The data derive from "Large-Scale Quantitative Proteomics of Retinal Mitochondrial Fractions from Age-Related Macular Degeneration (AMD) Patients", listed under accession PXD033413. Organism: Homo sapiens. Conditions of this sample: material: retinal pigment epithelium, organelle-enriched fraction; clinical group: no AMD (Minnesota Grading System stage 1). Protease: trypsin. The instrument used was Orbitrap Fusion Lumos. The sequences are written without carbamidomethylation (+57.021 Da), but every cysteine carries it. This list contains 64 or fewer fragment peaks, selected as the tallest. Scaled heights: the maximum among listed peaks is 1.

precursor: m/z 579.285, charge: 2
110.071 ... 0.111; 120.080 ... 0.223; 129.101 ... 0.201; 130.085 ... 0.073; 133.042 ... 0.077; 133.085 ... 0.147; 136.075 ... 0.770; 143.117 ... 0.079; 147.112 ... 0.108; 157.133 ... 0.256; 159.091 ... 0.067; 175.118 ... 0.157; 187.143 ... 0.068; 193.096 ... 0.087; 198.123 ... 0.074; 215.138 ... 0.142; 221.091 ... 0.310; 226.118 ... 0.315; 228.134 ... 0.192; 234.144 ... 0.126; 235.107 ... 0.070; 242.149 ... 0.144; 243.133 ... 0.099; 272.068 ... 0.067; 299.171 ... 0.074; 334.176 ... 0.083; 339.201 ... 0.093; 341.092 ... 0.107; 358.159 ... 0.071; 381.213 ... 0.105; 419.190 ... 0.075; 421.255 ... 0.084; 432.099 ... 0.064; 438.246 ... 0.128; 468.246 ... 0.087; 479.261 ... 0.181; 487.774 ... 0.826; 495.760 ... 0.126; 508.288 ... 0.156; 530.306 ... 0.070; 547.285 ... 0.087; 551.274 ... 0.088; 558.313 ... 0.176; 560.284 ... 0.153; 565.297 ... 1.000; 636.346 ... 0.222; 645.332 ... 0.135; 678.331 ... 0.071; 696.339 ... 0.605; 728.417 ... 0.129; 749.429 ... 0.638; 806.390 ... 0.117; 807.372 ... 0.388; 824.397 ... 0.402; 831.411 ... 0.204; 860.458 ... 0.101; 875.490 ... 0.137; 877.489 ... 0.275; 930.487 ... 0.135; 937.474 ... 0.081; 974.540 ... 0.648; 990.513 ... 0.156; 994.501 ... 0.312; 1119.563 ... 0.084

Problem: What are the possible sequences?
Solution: YGIQMPSFSK (99%)

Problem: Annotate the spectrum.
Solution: 120.080 [imm. F]; 129.101 [y1-H2O]; 130.085 [y1-NH3]; 136.075 [imm. Y]; 147.112 [y1]; 193.096 [a2]; 221.091 [b2]; 234.144 [y2]; 299.171 [int(GIQ)]; 334.176 [b3]; 381.213 [y3]; 419.190 [int(PSFS)]; 468.246 [y4]; 547.285 [y5-H2O]; 565.297 [y5]; 678.331 [y6-H2O]; 696.339 [y6]; 806.390 [y7-H2O]; 807.372 [y7-NH3]; 824.397 [y7]; 937.474 [y8]; 994.501 [y9]

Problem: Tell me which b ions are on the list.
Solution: b2 and b3.

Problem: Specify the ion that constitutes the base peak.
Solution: The peak at m/z 565.297 is the ion y5, which here means the last 5 residues (PSFSK), charge 1+.

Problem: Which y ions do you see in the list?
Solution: y1, y2, y3, y4, y5, y6, y7, y8 and y9.

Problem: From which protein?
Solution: Ras GTPase-activating-like protein IQGAP2 (IQGAP2, Q13576), residues 189 to 198.